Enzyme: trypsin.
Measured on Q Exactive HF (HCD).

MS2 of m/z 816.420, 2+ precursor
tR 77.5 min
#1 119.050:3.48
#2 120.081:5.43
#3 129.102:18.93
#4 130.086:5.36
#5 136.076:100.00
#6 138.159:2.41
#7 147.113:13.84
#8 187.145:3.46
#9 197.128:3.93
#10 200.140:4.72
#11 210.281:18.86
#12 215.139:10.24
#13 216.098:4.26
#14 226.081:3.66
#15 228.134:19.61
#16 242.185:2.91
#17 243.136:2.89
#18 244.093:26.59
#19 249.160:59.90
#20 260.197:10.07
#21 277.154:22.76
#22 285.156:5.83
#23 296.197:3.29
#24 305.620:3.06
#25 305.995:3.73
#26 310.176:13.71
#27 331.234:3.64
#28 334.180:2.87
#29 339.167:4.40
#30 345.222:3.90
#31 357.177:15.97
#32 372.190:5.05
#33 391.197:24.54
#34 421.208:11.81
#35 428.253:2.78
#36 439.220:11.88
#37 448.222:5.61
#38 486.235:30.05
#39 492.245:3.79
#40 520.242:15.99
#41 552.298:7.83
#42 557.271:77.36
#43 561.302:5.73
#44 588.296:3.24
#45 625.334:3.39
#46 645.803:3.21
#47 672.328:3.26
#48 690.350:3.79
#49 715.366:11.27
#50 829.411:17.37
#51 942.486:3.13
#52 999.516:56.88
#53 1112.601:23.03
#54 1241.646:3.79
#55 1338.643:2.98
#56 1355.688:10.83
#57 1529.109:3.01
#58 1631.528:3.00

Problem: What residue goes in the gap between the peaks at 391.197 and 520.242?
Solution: Measured gap 129.045 versus residue mass 129.043: a match to glutamate (E).

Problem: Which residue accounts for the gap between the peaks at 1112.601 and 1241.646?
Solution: That is a gap of 129.045, so it matches glutamate (E) (residue mass 129.043).

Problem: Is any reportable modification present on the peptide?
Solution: No reportable modification.

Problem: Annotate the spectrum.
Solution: y1 +K at 147.113; y2 +Y at 310.176; y3 +E at 439.220; y4 +I at 552.298; y5 +Y at 715.366; y6 +N at 829.411; y7 +I at 942.486; y8 +G at 999.516; y9 +I at 1112.601; y10 +E at 1241.646; y11 +N at 1355.688; b2 +YL at 277.154; b3 +N at 391.197; b4 +E at 520.242; b6 +IG at 690.350; y1-H2O at 129.102; y1-NH3 at 130.086; y3-H2O at 421.208; y11-NH3 at 1338.643; b6-H2O at 672.328; a2 at 249.160; a4 at 492.245; int. LN-CO at 200.140; int. EI-CO at 215.139; int. NE-CO at 216.098; int. NE-H2O at 226.081; int. LN at 228.134; int. EI at 243.136; int. NE at 244.093; int. GIN at 285.156; int. LNE-H2O at 339.167; int. LNE at 357.177; int. GINY at 448.222; Y immonium at 136.076

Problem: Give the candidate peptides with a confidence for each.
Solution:
1) YLNEIGINYIEYK 0.99